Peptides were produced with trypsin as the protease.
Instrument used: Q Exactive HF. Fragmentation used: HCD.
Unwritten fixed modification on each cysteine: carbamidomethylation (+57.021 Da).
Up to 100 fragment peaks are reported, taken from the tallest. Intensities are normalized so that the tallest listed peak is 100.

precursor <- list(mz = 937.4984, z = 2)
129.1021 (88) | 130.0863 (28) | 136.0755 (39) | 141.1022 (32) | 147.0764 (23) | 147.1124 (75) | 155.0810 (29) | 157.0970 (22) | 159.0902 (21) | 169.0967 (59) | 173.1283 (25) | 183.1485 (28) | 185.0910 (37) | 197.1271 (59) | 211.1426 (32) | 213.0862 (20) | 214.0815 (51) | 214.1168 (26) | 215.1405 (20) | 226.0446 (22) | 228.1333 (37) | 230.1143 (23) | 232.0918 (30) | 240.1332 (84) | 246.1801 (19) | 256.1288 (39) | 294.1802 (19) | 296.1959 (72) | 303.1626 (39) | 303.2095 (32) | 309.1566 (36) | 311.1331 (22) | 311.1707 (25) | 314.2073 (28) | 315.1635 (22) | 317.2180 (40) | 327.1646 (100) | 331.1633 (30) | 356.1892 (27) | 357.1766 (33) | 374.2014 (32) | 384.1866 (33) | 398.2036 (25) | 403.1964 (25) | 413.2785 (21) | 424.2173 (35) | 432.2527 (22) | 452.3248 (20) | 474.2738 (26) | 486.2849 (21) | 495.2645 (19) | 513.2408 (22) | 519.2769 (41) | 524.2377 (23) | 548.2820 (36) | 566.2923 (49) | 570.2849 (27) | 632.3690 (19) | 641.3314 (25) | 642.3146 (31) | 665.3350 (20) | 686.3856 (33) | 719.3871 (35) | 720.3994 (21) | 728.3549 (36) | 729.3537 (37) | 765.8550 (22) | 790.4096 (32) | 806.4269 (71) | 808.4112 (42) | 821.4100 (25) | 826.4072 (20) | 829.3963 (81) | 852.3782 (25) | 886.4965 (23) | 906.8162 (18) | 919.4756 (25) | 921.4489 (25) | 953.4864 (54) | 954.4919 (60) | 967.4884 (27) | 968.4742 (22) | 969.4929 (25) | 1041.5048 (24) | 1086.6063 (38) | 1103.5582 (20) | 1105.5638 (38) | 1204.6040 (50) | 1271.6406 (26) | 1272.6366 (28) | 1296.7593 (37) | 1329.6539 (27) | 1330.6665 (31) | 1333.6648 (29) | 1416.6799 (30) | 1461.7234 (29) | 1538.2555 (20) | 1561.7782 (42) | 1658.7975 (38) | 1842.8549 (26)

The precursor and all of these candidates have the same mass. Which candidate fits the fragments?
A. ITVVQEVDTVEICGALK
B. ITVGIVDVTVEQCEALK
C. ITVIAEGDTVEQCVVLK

Answer: A (ITVVQEVDTVEICGALK).

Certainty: very strong, 98%
Identified fragments:
| m/z | ion |
|---|---|
| 129.1021 | y1-H2O |
| 130.0863 | y1-NH3 |
| 147.1124 | y1 |
| 197.1271 | b2-H2O |
| 215.1405 | b2 |
| 296.1959 | b3-H2O |
| 314.2073 | b3 |
| 413.2785 | b4 |
| 548.2820 | y5 |
| 790.4096 | y7 |
| 968.4742 | b9-NH3 |
| 1105.5638 | y10 |
| 1204.6040 | y11 |
| 1333.6648 | y12 |
| 1461.7234 | y13 |